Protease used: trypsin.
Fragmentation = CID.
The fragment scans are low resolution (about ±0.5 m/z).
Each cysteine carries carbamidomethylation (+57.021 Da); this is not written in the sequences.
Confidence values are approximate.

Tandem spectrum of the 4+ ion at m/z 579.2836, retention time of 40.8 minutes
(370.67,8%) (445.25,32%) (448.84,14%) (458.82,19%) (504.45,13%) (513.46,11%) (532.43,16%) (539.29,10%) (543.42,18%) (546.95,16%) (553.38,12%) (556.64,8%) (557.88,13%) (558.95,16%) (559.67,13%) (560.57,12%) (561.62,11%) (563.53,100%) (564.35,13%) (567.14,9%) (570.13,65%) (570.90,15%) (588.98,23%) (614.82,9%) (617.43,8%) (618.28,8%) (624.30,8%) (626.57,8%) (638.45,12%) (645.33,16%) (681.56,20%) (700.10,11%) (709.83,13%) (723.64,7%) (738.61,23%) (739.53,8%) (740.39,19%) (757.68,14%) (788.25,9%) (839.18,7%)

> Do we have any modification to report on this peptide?
Yes. Present: oxidation on M9.

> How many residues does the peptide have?
Its length is 21 residues.

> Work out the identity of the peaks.
370.67 y7++ | 445.25 y4 | 458.82 b8++ | 513.46 y10++ | 532.43 b9++ | 570.13 y11++ | 588.98 b10++ | 624.30 b17+++ | 626.57 y12++ | 638.45 b6 | 645.33 b11++ | 700.10 y13++ | 709.83 b12++ | 738.61 b13++ | 740.39 y7 | 757.68 y14++ | 788.25 b14++ | 839.18 y15++

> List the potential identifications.
SGKVEHYDM[Oxidation]IIEGVGTHPNSK, 99%